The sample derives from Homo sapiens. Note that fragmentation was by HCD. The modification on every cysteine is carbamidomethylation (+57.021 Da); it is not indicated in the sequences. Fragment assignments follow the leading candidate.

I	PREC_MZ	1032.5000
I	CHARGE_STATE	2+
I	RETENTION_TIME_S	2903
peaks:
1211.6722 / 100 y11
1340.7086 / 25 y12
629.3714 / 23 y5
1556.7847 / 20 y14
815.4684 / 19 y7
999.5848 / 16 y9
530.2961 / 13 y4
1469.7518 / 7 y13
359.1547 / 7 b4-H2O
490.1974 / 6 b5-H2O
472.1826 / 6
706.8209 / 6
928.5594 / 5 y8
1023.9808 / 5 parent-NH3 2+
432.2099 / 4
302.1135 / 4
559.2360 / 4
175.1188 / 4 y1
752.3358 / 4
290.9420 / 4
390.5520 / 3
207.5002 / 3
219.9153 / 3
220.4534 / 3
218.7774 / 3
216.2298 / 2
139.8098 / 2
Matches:
- STSTMSEEPDALSVVNQLR, near certain, 99%
PTMs: none; Elemental formula: C84H142N24O34S; Theoretical neutral mass: 2062.9841 Da; Precursor error: +0.7 ppm; Backbone bonds with an ion: 10 of 18; Protein: Armadillo repeat-containing protein 1 (ARMC1, Q9NVT9)